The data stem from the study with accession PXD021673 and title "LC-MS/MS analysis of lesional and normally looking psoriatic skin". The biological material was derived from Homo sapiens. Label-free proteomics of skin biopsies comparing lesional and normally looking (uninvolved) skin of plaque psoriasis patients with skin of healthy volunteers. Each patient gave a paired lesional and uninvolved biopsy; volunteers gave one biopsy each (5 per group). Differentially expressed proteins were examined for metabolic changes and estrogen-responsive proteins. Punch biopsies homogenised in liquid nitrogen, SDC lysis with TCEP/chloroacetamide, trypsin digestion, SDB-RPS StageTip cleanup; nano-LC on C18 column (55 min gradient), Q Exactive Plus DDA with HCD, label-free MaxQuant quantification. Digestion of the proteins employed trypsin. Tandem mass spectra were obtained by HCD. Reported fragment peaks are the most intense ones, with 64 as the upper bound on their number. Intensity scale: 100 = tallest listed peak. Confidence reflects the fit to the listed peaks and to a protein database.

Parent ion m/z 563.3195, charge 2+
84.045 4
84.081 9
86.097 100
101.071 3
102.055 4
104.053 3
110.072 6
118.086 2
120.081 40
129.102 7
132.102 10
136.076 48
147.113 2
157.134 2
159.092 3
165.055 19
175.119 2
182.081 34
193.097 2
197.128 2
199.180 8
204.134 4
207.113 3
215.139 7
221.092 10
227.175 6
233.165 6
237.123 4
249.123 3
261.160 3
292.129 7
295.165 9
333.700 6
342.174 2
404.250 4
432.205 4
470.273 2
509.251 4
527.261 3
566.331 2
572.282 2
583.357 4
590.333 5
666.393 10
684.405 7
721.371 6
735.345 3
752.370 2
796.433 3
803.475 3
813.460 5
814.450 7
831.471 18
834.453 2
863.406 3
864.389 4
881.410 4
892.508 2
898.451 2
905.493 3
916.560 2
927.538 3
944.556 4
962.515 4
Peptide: KLNNLTFLY
Certainty: 99%
Mods: none | Error: +1.3 ppm | From protein: Mimecan (OGN, P20774) | Residues: 211-219 | Observed mass: 1124.624 Da | Stretches of unproven order: K1-N4
Peak annotations:
m/z 84.08: imm. K-NH3
m/z 86.10: imm. L/I
m/z 120.08: imm. F
m/z 136.08: imm. Y
m/z 182.08: y1
m/z 197.13: int(LT-H2O)
m/z 215.14: int(LT)
m/z 233.17: int(FL-CO)
m/z 249.12: int(TF)
m/z 261.16: int(FL)
m/z 295.17: y2
m/z 333.70: b6-H2O^2
m/z 470.27: b4
m/z 566.33: b5-NH3
m/z 583.36: b5
m/z 666.39: b6-H2O
m/z 684.41: b6
m/z 803.48: a7
m/z 813.46: b7-H2O
m/z 814.45: b7-NH3
m/z 831.47: b7
m/z 916.56: a8
m/z 927.54: b8-NH3
m/z 944.56: b8